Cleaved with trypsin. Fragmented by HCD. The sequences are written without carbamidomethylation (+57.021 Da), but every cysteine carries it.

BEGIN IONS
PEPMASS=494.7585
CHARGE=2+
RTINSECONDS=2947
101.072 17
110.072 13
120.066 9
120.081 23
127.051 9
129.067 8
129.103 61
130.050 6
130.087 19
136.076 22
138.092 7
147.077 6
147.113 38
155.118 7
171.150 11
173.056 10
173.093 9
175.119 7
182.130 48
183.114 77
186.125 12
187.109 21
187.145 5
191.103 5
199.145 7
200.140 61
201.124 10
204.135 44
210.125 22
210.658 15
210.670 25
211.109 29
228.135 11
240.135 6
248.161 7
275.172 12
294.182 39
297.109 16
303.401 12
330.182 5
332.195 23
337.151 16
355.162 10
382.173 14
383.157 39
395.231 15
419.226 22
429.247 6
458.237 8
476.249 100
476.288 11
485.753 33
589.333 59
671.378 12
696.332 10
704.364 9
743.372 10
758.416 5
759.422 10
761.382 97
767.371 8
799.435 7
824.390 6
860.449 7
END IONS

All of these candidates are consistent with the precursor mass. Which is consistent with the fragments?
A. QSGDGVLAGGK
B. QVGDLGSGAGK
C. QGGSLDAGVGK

The answer is B, QVGDLGSGAGK. The matched b and y ions number 4 for A, 11 for B and 3 for C.

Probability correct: 0.99
Assigned peaks:
mz,ion
476.249,y6
761.382,y9
129.103,y1-H2O
200.140,a2
589.333,y7
204.135,y2
383.157,b4-NH3
147.113,y1
485.753,prec-H2O²⁺
211.109,b2-NH3
332.195,y4
419.226,y5
210.125,b2-H2O
187.109,y2-NH3
130.087,y1-NH3
101.072,a1
382.173,b4-H2O
186.125,y2-H2O
275.172,y3
228.135,b2
173.056,internal GD
743.372,y9-H2O
696.332,b8-H2O
704.364,y8
129.067,internal GA
767.371,b9-H2O
458.237,y6-H2O
860.449,y10
824.390,b10-H2O